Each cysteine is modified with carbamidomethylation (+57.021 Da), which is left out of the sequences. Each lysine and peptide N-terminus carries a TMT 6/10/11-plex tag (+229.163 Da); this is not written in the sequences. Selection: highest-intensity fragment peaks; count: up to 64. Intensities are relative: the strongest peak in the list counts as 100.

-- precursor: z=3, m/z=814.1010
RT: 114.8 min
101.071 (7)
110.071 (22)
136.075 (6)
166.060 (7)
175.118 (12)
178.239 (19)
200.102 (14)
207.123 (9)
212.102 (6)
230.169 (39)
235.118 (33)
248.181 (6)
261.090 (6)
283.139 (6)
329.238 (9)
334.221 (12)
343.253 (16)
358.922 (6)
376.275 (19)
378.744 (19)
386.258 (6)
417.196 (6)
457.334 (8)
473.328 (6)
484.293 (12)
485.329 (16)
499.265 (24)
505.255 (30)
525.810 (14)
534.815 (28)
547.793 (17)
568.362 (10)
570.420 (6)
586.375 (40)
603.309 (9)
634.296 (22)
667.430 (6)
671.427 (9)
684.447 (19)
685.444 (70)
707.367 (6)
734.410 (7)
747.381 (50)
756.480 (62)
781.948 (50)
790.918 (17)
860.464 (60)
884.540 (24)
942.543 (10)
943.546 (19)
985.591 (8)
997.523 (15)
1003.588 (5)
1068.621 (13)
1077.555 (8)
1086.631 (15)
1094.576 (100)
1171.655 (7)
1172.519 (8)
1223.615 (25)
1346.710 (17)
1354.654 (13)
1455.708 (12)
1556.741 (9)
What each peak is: 175.12 -> y1 +R, 505.26 -> y4 +ACV, 634.30 -> y5 +E, 747.38 -> y6 +L, 860.46 -> y7 +L, 997.52 -> y8 +H, 499.27 -> y8++, 1094.58 -> y9 +P, 547.79 -> y9++, 1223.62 -> y10 +E, 1354.65 -> y11 +M, 1455.71 -> y12 +T, 1556.74 -> y13 +T, 329.24 -> b1 +V, 386.26 -> b2 +G, 485.33 -> b3 +V, 586.38 -> b4 +T, 685.44 -> b5 +V, 756.48 -> b6 +A, 884.54 -> b7 +Q, 985.59 -> b8 +T, 1086.63 -> b9 +T, 1346.71 -> b11 +ME, 790.92 -> b13++ +PH, 417.20 -> y3-NH3, 1077.56 -> y9-NH3, 603.31 -> y10-H2O++, 568.36 -> b4-H2O, 667.43 -> b5-H2O, 1068.62 -> b9-H2O, 457.33 -> a3, 200.10 -> int(AQ), 207.12 -> int(PH-CO), 235.12 -> int(PH), 261.09 -> int(ME), 101.07 -> imm. Q, 110.07 -> imm. H, 230.17 -> tag ion
Ranked matches:
1. VGVTVAQTTMEPHLLEACVR (very high)
Calculated mass: 2439.2817 Da
Mass error: -0.2 ppm
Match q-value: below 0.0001
Organism: Felis catus
Neutral mass: 2439.281 Da
Order not shown by the fragments: A17-V19

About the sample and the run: The biological material was derived from Felis catus. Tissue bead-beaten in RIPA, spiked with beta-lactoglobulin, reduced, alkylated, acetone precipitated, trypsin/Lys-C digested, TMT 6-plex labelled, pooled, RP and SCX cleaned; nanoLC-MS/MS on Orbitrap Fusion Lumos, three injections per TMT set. Sample conditions: material: kidney cortex. Enzyme used for proteolysis: trypsin. Instrument: Orbitrap Fusion Lumos.